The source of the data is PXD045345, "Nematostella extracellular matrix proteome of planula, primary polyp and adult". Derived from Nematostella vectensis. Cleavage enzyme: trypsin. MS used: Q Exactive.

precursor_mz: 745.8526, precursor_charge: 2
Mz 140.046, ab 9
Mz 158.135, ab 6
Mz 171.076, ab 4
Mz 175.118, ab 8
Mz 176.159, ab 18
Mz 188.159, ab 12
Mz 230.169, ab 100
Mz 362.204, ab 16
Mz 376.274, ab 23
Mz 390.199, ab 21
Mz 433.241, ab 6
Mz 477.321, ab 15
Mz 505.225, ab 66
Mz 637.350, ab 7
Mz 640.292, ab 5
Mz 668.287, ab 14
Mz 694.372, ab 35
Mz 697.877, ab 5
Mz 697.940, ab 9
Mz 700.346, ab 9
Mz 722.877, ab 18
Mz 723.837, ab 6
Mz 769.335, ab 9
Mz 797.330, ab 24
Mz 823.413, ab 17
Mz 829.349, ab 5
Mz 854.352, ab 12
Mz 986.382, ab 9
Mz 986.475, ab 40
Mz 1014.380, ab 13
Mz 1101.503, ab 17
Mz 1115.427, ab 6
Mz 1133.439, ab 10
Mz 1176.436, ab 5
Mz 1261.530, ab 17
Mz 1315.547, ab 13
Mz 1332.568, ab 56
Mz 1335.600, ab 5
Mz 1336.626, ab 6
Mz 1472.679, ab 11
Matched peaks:
whole tag	230.169
b2	505.225
y6	986.475
y4	694.372
b4	797.330
y1	376.274
b1	390.199
y5	823.413
y7	1101.503
a1	362.204
y2	477.321
b3	668.287
b6	1014.380
b5	854.352
a6	986.382
a4	769.335
y3	637.350
b7	1115.427
a3	640.292
Best hit: [TMT6plex]-C[Carbamidomethyl]DYEGC[Carbamidomethyl]TK[TMT6plex] (very strong, 99%)
PTMs: a TMT 6/10/11-plex tag on the N-terminus, carbamidomethylation on C1, carbamidomethylation on C6 and a TMT 6/10/11-plex tag on K8
Share of listed intensity explained: 65%
Cleavages seen: 7 of 7
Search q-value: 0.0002
Source protein: C2H2-type domain-containing protein (NEMVEDRAFT_v1g229565, A7S781)
Location: 9-16
Organism: Nematostella vectensis